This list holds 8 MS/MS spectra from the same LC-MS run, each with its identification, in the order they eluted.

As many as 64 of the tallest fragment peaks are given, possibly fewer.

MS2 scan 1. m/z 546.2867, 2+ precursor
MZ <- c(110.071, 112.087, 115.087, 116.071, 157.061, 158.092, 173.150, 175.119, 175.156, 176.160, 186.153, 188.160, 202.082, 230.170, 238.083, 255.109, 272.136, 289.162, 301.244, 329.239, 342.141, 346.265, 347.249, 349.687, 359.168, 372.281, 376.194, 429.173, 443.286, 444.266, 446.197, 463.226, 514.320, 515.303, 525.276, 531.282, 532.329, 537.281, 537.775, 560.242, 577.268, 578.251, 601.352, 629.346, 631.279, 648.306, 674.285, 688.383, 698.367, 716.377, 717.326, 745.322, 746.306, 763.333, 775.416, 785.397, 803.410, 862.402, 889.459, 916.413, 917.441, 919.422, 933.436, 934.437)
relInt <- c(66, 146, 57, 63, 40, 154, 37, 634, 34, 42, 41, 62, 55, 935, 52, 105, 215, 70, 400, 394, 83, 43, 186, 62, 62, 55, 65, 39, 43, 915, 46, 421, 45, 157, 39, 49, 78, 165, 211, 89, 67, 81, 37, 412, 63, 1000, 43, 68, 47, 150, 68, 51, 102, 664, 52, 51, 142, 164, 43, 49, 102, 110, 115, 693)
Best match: (tmt)-VN(deam)ANSSNR, 98%
Mass error: +1.7 ppm
Neutral mass: 1090.559 Da
Peak annotations: {"648.31": "y6", "230.17": "cleaved tag", "444.27": "b2", "763.33": "y7", "175.12": "y1", "463.23": "y4", "629.35": "b4", "301.24": "a1", "329.24": "b1", "272.14": "y2-NH3", "537.78": "precursor-NH3++", "537.28": "precursor-H2O++", "515.30": "b3", "158.09": "y1-NH3", "716.38": "b5", "112.09": "imm. R-NH3", "803.41": "b6", "746.31": "y7-NH3", "560.24": "y5-NH3", "289.16": "y2", "688.38": "a5", "577.27": "y5", "376.19": "y3", "631.28": "y6-NH3", "359.17": "y3-NH3", "202.08": "internal-NS", "775.42": "a6", "785.40": "b6-H2O", "745.32": "y7-H2O", "698.37": "b5-H2O", "446.20": "y4-NH3", "601.35": "a4"}

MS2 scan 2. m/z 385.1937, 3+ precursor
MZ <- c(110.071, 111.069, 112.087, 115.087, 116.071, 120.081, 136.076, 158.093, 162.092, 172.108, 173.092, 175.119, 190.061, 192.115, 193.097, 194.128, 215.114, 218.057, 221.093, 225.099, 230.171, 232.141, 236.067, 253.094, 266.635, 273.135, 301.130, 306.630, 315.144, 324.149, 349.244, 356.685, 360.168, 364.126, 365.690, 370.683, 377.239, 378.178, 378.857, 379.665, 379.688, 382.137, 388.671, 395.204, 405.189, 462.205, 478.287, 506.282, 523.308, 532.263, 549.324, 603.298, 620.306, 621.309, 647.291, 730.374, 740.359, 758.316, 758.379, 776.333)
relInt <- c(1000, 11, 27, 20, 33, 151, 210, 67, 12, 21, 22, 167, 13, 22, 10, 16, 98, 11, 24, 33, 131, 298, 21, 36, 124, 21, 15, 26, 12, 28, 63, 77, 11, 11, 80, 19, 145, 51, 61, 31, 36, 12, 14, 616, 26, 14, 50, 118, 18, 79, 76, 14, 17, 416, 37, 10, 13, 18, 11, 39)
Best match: (tmt)-FEDHYGR as its M+1 isotope, 99%
Neutral mass: 1152.559 Da (M+1 peak)
Peak annotations: {"110.07": "imm. H", "395.20": "y3", "621.31": "b3", "232.14": "y2", "136.08": "imm. Y", "175.12": "y1", "120.08": "imm. F", "377.24": "b1", "230.17": "cleaved tag", "266.64": "y4++", "506.28": "b2", "215.11": "y2-NH3", "532.26": "y4", "158.09": "y1-NH3", "349.24": "a1", "378.86": "precursor-H2O+++", "378.18": "y3-NH3", "478.29": "a2", "776.33": "y6", "647.29": "y5", "253.09": "internal-DH", "379.69": "b4++", "225.10": "internal-DH-CO", "379.67": "y6-H2O++", "324.15": "y5++", "112.09": "imm. R-NH3", "221.09": "internal-YG", "273.14": "internal-HY-CO", "370.68": "b4-H2O++", "758.32": "y6-H2O", "301.13": "internal-HY", "388.67": "y6++", "603.30": "b3-H2O", "740.36": "b4-H2O", "315.14": "y5-H2O++", "382.14": "internal-EDH", "364.13": "internal-EDH-H2O", "193.10": "internal-YG-CO"}

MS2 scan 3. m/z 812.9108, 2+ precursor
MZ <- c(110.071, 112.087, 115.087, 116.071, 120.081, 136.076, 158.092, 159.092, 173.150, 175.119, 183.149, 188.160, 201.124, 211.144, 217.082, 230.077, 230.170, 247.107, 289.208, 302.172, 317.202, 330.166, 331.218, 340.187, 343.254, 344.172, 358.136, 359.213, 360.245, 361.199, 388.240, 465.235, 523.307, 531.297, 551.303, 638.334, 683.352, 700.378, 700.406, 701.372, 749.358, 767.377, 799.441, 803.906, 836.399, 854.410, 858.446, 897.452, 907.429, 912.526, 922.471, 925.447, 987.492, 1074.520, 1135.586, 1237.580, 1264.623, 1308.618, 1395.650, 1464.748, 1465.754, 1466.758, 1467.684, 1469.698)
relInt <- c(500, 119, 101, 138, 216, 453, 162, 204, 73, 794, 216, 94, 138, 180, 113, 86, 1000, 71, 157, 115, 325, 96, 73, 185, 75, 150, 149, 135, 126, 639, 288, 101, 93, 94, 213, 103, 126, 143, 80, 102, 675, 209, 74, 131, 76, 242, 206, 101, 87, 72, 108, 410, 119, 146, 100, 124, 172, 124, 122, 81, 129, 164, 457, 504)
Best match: (tmt)-SAYSESAPLEWR, 99%
Mass error: -1.6 ppm
Neutral mass: 1623.807 Da
Peak annotations: {"230.17": "cleaved tag", "175.12": "y1", "361.20": "y2", "136.08": "imm. Y", "925.45": "b7", "317.20": "b1", "388.24": "b2", "854.41": "b6", "183.15": "internal-PL-CO", "551.30": "b3", "767.38": "b5", "858.45": "y7", "159.09": "imm. W", "340.19": "internal-PLE", "211.14": "internal-PL", "1264.62": "b10", "158.09": "y1-NH3", "289.21": "a1", "344.17": "y2-NH3", "1074.52": "y9", "700.38": "y5", "803.91": "precursor-H2O++", "360.25": "a2", "683.35": "y5-NH3", "1308.62": "y11", "1237.58": "y10", "987.49": "y8", "112.09": "imm. R-NH3", "217.08": "internal-SE", "638.33": "b4", "701.37": "y5 iso1", "897.45": "a7", "1135.59": "b9", "523.31": "a3", "907.43": "b7-H2O", "836.40": "b6-H2O"}

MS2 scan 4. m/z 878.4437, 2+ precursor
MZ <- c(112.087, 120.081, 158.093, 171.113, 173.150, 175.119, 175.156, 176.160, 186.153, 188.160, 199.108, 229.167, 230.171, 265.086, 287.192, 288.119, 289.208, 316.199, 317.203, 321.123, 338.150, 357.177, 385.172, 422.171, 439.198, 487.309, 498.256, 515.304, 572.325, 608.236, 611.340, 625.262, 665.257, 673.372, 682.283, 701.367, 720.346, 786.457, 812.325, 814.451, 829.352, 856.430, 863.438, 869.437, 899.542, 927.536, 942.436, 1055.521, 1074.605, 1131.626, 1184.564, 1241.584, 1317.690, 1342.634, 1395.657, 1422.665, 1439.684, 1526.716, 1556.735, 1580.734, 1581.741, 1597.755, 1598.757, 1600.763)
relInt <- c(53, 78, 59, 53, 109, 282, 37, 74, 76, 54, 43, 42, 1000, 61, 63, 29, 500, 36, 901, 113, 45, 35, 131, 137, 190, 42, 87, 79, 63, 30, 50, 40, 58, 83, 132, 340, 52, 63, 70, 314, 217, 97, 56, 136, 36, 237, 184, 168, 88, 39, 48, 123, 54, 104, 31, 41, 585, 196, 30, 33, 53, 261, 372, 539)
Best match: (tmt)-SPTGEIIFGGETM(diox)R, 90%
Mass error: +0.9 ppm
Neutral mass: 1754.873 Da
Peak annotations: {"230.17": "cleaved tag", "317.20": "b1", "1439.68": "y13", "289.21": "a1", "701.37": "b5", "814.45": "b6", "175.12": "y1", "927.54": "b7", "829.35": "y7", "439.20": "y3", "942.44": "y8", "1055.52": "y9", "422.17": "y3-NH3", "869.44": "precursor-H2O++", "682.28": "y6", "385.17": "internal-PTGE", "1241.58": "y11", "321.12": "y2-NH3", "1342.63": "y12", "1074.61": "b8", "498.26": "internal-PTGEI", "673.37": "a5", "515.30": "b3", "120.08": "imm. F", "812.33": "y7-NH3", "572.33": "b4", "786.46": "a6", "265.09": "internal-TM(diox)", "158.09": "y1-NH3", "665.26": "y6-NH3", "1317.69": "b11", "171.11": "internal-PT-CO", "112.09": "imm. R-NH3", "720.35": "y13++", "611.34": "internal-PTGEII", "1184.56": "y10", "338.15": "y2", "199.11": "internal-PT", "487.31": "a3", "1422.67": "y13-NH3", "625.26": "y5", "1131.63": "b9", "899.54": "a7", "608.24": "y5-NH3", "288.12": "internal-TGE"}

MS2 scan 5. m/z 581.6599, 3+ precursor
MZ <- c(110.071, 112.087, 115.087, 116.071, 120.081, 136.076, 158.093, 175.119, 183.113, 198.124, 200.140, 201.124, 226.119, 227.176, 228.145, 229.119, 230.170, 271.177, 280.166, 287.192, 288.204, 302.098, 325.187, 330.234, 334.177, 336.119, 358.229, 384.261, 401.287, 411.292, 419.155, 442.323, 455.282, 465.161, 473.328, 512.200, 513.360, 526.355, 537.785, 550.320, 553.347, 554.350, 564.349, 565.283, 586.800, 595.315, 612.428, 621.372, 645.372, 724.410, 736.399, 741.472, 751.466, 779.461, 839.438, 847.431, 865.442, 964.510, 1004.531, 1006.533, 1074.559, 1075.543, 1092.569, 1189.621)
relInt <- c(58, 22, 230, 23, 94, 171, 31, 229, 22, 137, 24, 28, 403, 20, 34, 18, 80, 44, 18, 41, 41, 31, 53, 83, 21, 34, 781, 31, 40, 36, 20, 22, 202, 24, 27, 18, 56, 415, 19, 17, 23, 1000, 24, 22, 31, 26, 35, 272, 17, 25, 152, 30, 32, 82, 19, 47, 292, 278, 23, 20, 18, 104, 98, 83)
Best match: (tmt)-GAPVPQVEN(deam)GYLLR, 99%
Mass error: +0.7 ppm
Neutral mass: 1741.958 Da
Peak annotations: {"554.35": "b4", "358.23": "b2", "526.36": "a4", "226.12": "internal-PQ", "865.44": "y7", "964.51": "y8", "621.37": "y5", "175.12": "y1", "455.28": "b3", "136.08": "imm. Y", "736.40": "y6", "198.12": "internal-PQ-CO", "1075.54": "y9-NH3", "1092.57": "y9", "330.23": "a2", "1189.62": "y10", "779.46": "b6", "230.17": "cleaved tag", "325.19": "internal-VPQ", "847.43": "y7-H2O", "271.18": "y2-NH3", "287.19": "b1", "288.20": "y2", "401.29": "y3", "336.12": "internal-N(deam)GY", "751.47": "a6", "586.80": "y10-NH3++", "302.10": "internal-EN(deam)G", "158.09": "y1-NH3", "384.26": "y3-NH3", "201.12": "internal-VE-CO", "595.32": "y10++", "465.16": "internal-EN(deam)GY", "564.35": "y4", "112.09": "imm. R-NH3", "334.18": "internal-GYL", "227.18": "internal-LL", "537.79": "y9-H2O++", "1074.56": "y9-H2O", "229.12": "internal-VE"}

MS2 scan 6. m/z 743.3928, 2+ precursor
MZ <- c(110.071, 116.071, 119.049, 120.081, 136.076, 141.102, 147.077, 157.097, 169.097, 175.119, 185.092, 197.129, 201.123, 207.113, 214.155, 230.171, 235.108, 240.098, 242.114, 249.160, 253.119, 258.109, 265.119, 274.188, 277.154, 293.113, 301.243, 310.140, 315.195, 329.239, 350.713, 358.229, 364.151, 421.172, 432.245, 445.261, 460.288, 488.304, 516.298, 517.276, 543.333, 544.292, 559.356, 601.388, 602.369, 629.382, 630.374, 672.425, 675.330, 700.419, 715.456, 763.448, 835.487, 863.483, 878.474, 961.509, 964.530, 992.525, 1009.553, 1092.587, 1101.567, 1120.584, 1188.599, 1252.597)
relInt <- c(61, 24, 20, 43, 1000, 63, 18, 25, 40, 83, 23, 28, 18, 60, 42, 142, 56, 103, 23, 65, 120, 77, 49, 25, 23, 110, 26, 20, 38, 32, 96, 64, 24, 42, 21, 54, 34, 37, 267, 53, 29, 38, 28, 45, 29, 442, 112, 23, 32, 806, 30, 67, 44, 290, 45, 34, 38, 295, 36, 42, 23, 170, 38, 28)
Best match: (tmt)-QSAIAYEQLYA, 99%
Mass error: -0.2 ppm
Neutral mass: 1484.771 Da
Peak annotations: {"136.08": "imm. Y", "700.42": "b5", "629.38": "b4", "992.53": "b7", "863.48": "b6", "516.30": "b3", "1120.58": "b8", "230.17": "cleaved tag", "253.12": "y2", "293.11": "internal-YE", "240.10": "internal-EQ-H2O", "258.11": "internal-EQ", "249.16": "internal-LY-CO", "358.23": "b1", "235.11": "y2-H2O", "445.26": "b2", "265.12": "internal-YE-CO", "601.39": "a4", "835.49": "a6", "1092.59": "a8", "421.17": "internal-YEQ", "964.53": "a7", "488.30": "a3", "364.15": "internal-AYE", "672.43": "a5", "277.15": "internal-LY"}

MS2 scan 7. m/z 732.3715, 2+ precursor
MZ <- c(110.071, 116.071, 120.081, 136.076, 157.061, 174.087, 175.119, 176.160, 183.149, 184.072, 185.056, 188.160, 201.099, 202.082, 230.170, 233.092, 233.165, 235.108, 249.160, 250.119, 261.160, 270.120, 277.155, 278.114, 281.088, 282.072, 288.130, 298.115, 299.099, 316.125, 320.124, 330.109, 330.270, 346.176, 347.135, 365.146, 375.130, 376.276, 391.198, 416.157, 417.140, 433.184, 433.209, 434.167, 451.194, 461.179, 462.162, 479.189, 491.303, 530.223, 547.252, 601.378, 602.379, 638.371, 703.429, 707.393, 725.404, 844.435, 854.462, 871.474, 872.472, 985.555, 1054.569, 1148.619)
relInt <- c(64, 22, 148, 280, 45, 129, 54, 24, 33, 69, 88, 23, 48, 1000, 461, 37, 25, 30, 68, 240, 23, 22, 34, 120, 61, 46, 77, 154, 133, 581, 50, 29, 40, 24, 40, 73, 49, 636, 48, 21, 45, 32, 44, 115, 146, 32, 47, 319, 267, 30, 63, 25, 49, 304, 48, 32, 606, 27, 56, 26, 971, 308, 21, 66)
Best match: NSNYIFSFDK(tmt), 99%
Mass error: -0.7 ppm
Neutral mass: 1462.728 Da
Peak annotations: {"202.08": "b2", "872.47": "y5", "376.28": "y1", "725.40": "y4", "316.13": "b3", "230.17": "cleaved tag", "479.19": "b4", "985.56": "y6", "638.37": "y3", "136.08": "imm. Y", "491.30": "y2", "250.12": "internal-NY-CO", "298.12": "b3-H2O", "120.08": "imm. F", "451.19": "a4", "299.10": "b3-NH3", "174.09": "a2", "278.11": "internal-NY", "185.06": "b2-NH3", "288.13": "a3", "365.15": "internal-SNY", "184.07": "b2-H2O", "249.16": "internal-YI-CO", "1148.62": "y7", "854.46": "y5-H2O", "391.20": "internal-NYI", "462.16": "b4-NH3", "347.14": "internal-SNY-H2O", "277.16": "internal-YI", "707.39": "y4-H2O", "461.18": "b4-H2O", "235.11": "internal-FS", "233.17": "internal-IF-CO", "261.16": "internal-IF"}

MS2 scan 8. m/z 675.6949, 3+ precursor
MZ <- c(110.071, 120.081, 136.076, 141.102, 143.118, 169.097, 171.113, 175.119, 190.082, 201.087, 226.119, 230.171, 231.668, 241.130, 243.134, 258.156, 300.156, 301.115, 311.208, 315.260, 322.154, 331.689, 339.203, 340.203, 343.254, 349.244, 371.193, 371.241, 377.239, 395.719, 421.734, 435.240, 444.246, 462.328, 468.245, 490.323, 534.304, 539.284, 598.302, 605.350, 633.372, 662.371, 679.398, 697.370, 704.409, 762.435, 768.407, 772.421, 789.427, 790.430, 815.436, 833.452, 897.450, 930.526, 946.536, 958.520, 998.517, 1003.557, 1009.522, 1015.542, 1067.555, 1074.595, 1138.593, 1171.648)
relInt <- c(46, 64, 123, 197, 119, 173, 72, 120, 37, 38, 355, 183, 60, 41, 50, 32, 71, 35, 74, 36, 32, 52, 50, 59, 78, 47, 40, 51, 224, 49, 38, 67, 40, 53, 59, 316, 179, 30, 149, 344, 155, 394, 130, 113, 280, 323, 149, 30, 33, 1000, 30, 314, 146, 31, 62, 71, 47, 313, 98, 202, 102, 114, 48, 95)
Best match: (tmt)-FIN(deam)GQPAGLEAVYLM(ox)R, 99%
Mass error: +1.2 ppm
Neutral mass: 2024.063 Da
Peak annotations: {"790.43": "b5", "662.37": "b4", "226.12": "internal-QP", "605.35": "b3", "762.44": "a5", "490.32": "b2", "833.45": "y7-CH4SO", "1003.56": "y9-CH4SO", "704.41": "y6-CH4SO", "377.24": "b1", "1015.54": "b8", "141.10": "internal-PA-CO", "230.17": "cleaved tag", "534.30": "y4-CH4SO", "169.10": "internal-PA", "633.37": "y5-CH4SO", "768.41": "y6", "598.30": "y4", "897.45": "y7", "136.08": "imm. Y", "175.12": "y1", "143.12": "internal-GL-CO", "1074.60": "y10-CH4SO", "697.37": "y5", "1067.56": "y9", "1171.65": "y11-CH4SO", "171.11": "internal-GL", "300.16": "internal-GLE", "958.52": "b7", "435.24": "y3", "120.08": "imm. F", "946.54": "y8-CH4SO", "468.25": "internal-PAGLE", "462.33": "a2", "371.24": "y3-CH4SO", "339.20": "internal-PAGL", "243.13": "internal-LE", "1138.59": "y10", "998.52": "b8-NH3", "349.24": "a1", "371.19": "internal-AGLE", "201.09": "internal-EA", "301.12": "internal-N(deam)GQ", "258.16": "y2-CH4SO", "322.15": "y2", "930.53": "a7", "772.42": "b5-H2O", "539.28": "internal-PAGLEA"}

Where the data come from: The biological material was derived from Synechococcus elongatus PCC 7942 = FACHB-805. Pellet and supernatant proteins chloroform-methanol extracted, trypsin digested, TMT labelled and fractionated; nano C18 Reprosil column, 180 min ACN gradient, Orbitrap Fusion Lumos DDA top20 HCD. Conditions of this sample: strain: PCC 7942; time: dawn; extract: soluble supernatant fraction. Proteolytic enzyme: trypsin. Measured on Orbitrap Fusion Lumos (HCD).